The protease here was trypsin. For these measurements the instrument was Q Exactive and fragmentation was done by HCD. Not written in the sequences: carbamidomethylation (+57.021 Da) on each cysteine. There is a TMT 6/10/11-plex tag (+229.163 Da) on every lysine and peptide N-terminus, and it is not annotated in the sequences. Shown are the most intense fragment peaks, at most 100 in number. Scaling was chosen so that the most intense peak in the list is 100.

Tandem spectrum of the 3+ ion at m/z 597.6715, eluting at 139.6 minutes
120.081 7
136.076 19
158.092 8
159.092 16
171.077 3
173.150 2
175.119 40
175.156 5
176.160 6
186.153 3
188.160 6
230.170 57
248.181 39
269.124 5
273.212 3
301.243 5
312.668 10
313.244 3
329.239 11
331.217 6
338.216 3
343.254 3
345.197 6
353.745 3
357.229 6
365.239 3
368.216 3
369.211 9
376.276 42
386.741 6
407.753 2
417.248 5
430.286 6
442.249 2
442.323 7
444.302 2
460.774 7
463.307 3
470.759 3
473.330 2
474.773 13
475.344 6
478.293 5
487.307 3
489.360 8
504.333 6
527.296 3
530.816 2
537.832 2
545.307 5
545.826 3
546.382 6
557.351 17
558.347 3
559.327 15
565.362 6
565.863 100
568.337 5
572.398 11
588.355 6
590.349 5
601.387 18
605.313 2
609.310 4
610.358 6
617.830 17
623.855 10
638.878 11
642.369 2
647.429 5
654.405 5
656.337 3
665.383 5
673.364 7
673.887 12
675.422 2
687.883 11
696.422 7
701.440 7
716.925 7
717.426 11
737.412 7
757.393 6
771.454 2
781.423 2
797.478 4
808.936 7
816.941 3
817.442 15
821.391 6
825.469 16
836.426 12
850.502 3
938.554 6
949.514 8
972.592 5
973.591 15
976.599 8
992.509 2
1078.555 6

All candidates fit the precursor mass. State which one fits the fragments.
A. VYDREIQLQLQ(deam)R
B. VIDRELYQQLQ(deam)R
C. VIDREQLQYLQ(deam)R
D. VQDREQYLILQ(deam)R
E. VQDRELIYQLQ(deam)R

The answer is B.

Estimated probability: 0.98
Fragment ions:
175.119 → y1
417.248 → y3
545.307 → y4
673.364 → y5
836.426 → y6
949.514 → y7
1078.555 → y8
617.830 → y9^2+
329.239 → b1
442.323 → b2
557.351 → b3
357.229 → b4^2+
478.293 → b6^2+
623.855 → b8^2+
687.883 → b9^2+
158.092 → y1-NH3
527.296 → y4-H2O
656.337 → y5-NH3
696.422 → b4-NH3
825.469 → b5-NH3
938.554 → b6-NH3
301.243 → a1
136.076 → imm. Y
230.170 → whole tag